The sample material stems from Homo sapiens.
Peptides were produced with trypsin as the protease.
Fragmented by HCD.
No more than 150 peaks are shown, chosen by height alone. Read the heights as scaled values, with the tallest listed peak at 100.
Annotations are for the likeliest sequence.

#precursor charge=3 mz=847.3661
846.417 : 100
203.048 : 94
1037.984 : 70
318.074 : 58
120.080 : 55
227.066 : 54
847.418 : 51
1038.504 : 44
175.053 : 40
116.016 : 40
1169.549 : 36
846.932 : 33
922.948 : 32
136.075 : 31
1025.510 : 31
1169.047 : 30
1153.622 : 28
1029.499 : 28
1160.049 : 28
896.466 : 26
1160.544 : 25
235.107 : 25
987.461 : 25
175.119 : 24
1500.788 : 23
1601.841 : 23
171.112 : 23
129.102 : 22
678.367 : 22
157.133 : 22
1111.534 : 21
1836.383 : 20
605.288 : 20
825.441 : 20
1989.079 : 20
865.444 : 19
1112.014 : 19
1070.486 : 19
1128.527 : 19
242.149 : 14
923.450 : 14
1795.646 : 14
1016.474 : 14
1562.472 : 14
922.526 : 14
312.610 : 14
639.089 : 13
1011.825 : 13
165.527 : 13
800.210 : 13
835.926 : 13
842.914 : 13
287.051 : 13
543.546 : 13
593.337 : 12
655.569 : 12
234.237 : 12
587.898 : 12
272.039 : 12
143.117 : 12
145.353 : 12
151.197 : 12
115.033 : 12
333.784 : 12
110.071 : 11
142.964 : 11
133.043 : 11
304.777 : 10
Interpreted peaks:
m/z 175.12: y1
m/z 678.37: y5
m/z 825.44: y6
m/z 896.47: y7
m/z 1025.51: y8
m/z 1153.62: y9
m/z 1500.79: y12
m/z 865.44: y14(2+)
m/z 922.95: y15(2+)
m/z 987.46: y16(2+)
m/z 1037.98: y17(2+)
m/z 1111.53: y18(2+)
m/z 1169.05: y19(2+)
m/z 1029.50: y17-NH3(2+)
m/z 1160.05: y19-H2O(2+)
m/z 120.08: immonium F
m/z 133.04: immonium C(cam)
m/z 923.45: y15(2+) M+1
m/z 1160.54: y19-H2O(2+) M+1
m/z 1169.55: y19(2+) M+1
Call: [Carbamyl]-C[Carbamidomethyl]DFTEDQTAEFKEAFQLFDR (confidence 90%)
Formula: C111H158N28O39S
Monoisotopic mass: 2539.0962 Da
Backbone bonds with an ion: 13 of 19
From protein: Myosin light polypeptide 6 (MYL6, P60660)
Protein positions: 2-21